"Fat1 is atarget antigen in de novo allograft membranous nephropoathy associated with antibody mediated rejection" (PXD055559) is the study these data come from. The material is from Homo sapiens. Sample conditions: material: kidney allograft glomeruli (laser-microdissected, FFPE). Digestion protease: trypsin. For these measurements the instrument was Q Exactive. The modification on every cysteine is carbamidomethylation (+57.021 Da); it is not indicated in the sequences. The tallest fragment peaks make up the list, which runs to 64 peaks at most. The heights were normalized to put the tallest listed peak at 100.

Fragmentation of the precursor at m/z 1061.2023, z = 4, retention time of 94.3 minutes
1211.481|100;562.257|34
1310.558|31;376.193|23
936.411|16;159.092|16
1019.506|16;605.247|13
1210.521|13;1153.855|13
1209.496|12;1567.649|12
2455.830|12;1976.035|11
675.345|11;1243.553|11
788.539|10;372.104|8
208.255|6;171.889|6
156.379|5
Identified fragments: [(159.092, "imm W"), (376.193, "y4"), (562.257, "y6"), (605.247, "b11 2+"), (675.345, "y7"), (936.411, "y9"), (1209.496, "b11"), (1211.481, "y11"), (1310.558, "y12")]
Proposed sequence: CFDHAAGTSYVVGETWEKPYQGWMMVDCTCLGEGSGR (confidence 60%)
Observed mass: 4240.780 Da